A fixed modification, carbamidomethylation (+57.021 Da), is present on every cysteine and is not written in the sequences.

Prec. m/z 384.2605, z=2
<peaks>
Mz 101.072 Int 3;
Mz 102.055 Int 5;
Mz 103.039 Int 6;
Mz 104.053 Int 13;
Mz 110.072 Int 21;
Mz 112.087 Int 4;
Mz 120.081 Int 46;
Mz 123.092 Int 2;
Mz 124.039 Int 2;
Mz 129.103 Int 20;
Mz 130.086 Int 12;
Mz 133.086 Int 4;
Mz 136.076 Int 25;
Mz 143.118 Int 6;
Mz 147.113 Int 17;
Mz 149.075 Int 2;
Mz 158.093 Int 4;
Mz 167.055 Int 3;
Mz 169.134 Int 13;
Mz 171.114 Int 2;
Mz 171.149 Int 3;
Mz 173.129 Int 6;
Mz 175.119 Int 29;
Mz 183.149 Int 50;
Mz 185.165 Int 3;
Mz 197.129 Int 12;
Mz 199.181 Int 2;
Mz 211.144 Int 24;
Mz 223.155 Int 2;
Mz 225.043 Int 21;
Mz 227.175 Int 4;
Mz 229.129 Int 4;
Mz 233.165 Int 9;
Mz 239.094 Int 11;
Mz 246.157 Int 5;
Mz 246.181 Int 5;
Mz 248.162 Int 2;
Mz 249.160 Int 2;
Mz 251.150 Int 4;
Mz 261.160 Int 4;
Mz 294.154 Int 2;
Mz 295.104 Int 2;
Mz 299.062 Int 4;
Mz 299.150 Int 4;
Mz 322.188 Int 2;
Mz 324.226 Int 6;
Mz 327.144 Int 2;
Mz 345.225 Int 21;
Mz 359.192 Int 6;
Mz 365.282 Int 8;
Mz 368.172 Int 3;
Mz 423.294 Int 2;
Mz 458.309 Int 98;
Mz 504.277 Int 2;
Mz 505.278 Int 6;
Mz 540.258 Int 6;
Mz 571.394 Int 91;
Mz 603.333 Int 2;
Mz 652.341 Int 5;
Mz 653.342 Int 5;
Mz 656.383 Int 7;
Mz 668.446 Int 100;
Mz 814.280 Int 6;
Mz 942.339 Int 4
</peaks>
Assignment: VPLLVAR, very strong
Mods: none
Molecular formula: C36H66N10O8
Error: -0.1 ppm
Explained intensity: 60%
Bond coverage: 6 of 6
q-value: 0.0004
Protein: Nuclear migration protein nudC (Tb07.5F10.150, Q57UQ9)
Annotated peaks:
m/z 112.09: Imm-R-NH3
m/z 143.12: internal VA-CO
m/z 158.09: y1-NH3
m/z 169.13: a2
m/z 171.11: internal VA
m/z 175.12: y1
m/z 183.15: internal PL-CO
m/z 197.13: b2
m/z 199.18: internal LL-CO
m/z 211.14: internal PL
m/z 227.18: internal LL
m/z 229.13: y2-NH3
m/z 246.16: y2
m/z 324.23: internal PLL
m/z 345.23: y3
m/z 423.29: b4
m/z 458.31: y4
m/z 571.39: y5
m/z 668.45: y6

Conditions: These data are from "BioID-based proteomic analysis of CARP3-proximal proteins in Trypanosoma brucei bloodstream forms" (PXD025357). The material is from Trypanosoma brucei. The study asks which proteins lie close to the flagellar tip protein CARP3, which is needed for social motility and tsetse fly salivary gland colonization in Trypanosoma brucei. Conditions of this sample: material: cells; time: bloodstream form. Proteolytic enzyme: trypsin. Note that the instrument was Q Exactive. The software merged each recognised isotope cluster into one peak at charge 1.